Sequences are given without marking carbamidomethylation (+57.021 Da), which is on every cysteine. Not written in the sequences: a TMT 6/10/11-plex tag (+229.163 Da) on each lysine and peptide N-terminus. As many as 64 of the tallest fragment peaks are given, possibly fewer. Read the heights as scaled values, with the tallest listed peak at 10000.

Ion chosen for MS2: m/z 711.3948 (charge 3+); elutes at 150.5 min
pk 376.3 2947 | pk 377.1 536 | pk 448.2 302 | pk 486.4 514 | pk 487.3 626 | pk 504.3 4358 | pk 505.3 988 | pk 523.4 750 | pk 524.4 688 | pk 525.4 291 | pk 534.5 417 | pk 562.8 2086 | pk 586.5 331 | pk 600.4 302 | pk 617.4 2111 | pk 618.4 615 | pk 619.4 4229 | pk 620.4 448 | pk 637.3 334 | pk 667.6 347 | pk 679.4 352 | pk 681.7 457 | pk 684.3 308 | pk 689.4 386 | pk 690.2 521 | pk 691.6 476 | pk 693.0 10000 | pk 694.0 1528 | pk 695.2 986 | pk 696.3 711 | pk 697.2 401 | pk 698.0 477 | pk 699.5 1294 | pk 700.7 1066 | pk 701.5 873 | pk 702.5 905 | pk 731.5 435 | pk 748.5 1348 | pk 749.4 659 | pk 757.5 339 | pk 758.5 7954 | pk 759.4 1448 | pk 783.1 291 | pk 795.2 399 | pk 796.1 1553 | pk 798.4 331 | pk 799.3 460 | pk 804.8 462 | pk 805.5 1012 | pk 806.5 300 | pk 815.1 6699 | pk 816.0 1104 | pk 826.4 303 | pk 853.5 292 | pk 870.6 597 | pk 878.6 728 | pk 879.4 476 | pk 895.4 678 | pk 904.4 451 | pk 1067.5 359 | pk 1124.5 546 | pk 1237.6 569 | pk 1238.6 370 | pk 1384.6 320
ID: QASGTMVYGLFMLQK 99%
PTMs: only the fixed ones | Monoisotopic mass: 2131.1575 Da | Precursor error: +2.4 ppm | Explained intensity: 68% | From protein: Myeloid cell nuclear differentiation antigen (MNDA, P41218) | Protein's organism: Homo sapiens | Precursor neutral mass: 2131.163 Da
Peak assignments: 376.3 is y1; 504.3 is y2; 617.4 is y3; 748.5 is y4; 895.4 is y5; 448.2 is y5²⁺; 805.5 is b6; 904.4 is b7; 1067.5 is b8; 1124.5 is b9; 562.8 is b9²⁺; 1237.6 is b10; 619.4 is b10²⁺; 693.0 is b11²⁺; 758.5 is b12²⁺; 815.1 is b13²⁺; 486.4 is y2-H2O; 487.3 is y2-NH3; 600.4 is y3-NH3; 731.5 is y4-NH3; 377.1 is y1 iso1; 505.3 is y2 iso1; 618.4 is y3 iso1; 806.5 is b6 iso1; 1238.6 is b10 iso1

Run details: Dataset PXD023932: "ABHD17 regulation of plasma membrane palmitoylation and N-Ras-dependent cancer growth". Organism of origin: Homo sapiens. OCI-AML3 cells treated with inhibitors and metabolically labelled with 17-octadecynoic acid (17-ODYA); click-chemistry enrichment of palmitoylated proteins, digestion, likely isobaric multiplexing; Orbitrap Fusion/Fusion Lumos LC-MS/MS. Sample details: strain: OCI-AML3; material: cells. Enzymatic digestion was performed using trypsin. Fragmented by CID. Expect fragment mass errors of up to 0.5 m/z.